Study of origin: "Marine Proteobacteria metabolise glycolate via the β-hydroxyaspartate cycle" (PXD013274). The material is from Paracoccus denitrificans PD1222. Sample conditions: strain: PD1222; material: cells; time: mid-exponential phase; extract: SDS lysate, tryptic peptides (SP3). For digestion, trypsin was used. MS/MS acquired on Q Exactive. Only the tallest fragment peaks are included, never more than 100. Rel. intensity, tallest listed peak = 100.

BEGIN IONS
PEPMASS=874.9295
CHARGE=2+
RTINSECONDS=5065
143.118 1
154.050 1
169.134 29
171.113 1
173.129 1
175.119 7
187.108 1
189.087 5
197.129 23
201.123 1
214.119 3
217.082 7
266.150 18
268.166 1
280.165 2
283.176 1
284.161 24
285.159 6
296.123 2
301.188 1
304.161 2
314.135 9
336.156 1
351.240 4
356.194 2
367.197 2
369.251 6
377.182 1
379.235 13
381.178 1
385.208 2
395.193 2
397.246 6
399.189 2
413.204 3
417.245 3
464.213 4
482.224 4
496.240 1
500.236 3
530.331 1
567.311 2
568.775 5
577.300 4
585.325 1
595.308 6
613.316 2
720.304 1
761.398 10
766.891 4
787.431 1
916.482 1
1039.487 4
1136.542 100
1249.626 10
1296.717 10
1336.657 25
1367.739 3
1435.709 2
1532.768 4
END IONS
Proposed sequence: SEPVSLPYDC(+57.02)ALLER (prob. 0.99)
PTMs: carbamidomethylation on C10 | Elemental formula: C76H121N19O26S | Precursor mass error: -0.4 ppm | Explained intensity: 80% | Cleavages seen: 11 of 14 | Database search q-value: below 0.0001 | Protein match: Ureidoglycolate hydrolase (Pden_2103, A1B3V1) | Residues: 59-73 | Taxon: Paracoccus denitrificans | Neutral mass: 1747.844 Da | Residues the ladder does not order: S1-E2, Y8-D9, C10-A11
Interpreted peaks:
169.134	PV-CO internal
173.129	SL-CO internal
175.119	y1
187.108	VS internal
189.087	a2
197.129	PV internal
201.123	SL internal
217.082	b2
266.150	PVS-H2O internal
284.161	PVS internal
296.123	b3-H2O
304.161	y2
314.135	b3
385.208	a4
395.193	b4-H2O
397.246	PVSL internal
413.204	b4
417.245	y3
482.224	b5-H2O
500.236	b5
530.331	y4
568.775	y9++
585.325	a6
595.308	b6-H2O
613.316	b6
720.304	PYDC(+57.02)AL internal
761.398	y6
766.891	y13++
1039.487	y8
1136.542	y9
1249.626	y10
1336.657	y11
1532.768	y13